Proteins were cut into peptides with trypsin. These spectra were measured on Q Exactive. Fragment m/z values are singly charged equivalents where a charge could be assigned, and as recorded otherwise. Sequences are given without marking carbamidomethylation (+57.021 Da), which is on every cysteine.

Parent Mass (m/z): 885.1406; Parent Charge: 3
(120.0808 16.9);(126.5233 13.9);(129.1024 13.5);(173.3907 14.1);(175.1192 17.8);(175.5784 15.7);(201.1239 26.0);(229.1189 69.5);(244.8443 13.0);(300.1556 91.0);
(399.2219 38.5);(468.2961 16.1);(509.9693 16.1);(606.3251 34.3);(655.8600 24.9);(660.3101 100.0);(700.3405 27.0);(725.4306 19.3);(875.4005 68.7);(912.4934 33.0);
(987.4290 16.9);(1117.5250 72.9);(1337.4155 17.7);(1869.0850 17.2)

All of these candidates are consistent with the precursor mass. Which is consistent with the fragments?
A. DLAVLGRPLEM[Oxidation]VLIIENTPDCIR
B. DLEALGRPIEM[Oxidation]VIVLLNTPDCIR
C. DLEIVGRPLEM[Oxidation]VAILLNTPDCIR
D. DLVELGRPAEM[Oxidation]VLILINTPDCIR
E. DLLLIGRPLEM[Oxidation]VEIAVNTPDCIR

Answer A: DLAVLGRPLEM[Oxidation]VLIIENTPDCIR. The b and y ions that match come to 11 for A, 4 for B, 4 for C, 4 for D and 4 for E.

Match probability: 99%
Peaks accounted for: 175.12 = y1, 660.31 = y5, 875.40 = y7, 1117.53 = y9, 229.12 = b2, 300.16 = b3, 399.22 = b4, 725.43 = b7, 468.30 = b9^2, 606.33 = b11^2, 655.86 = b12^2, 987.43 = y8-NH3, 201.12 = a2